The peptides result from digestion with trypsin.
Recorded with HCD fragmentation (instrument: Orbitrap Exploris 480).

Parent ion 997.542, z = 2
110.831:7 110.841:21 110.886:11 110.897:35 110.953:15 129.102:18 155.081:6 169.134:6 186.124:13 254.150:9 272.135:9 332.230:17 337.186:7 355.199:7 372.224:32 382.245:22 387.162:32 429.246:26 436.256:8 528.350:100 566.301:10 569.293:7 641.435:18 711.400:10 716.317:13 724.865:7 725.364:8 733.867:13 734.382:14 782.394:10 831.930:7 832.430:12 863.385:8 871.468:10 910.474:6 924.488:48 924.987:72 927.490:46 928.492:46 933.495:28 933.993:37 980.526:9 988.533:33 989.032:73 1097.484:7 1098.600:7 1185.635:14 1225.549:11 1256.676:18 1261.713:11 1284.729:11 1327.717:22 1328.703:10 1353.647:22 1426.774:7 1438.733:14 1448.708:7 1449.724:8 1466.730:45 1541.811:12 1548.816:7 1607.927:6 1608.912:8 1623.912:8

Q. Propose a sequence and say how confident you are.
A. RDDSLEFSFGAKLPVGKK
Probability: 99%

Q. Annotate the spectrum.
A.
| m/z | ion |
|---|---|
| 129.102 | y1-H2O |
| 186.124 | GK internal |
| 254.150 | PVG internal |
| 272.135 | b2 |
| 332.230 | y3 |
| 382.245 | PVGK internal |
| 387.162 | b3 |
| 528.350 | y5 |
| 641.435 | y6 |
| 716.317 | b6 |
| 724.865 | b13-H2O++ |
| 725.364 | b13-H2O++ isotope |
| 733.867 | b13++ |
| 782.394 | b14++ |
| 831.930 | b15++ |
| 832.430 | b15++ isotope |
| 863.385 | b7 |
| 924.488 | b17++ |
| 924.987 | b17++ isotope |
| 988.533 | precursor-H2O++ |
| 989.032 | precursor-NH3++ |
| 1097.484 | b9 |
| 1225.549 | b11 |
| 1353.647 | b12 |
| 1438.733 | a13 |
| 1448.708 | b13-H2O |
| 1466.730 | b13 |
| 1607.927 | y15 |

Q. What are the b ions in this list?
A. b2, b3, b6, b7, b9, b11, b12, b13, b14, b15 and b17.

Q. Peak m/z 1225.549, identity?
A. m/z 1225.549 = b11; the first 11 residues (RDDSLEFSFGA), charge 1+.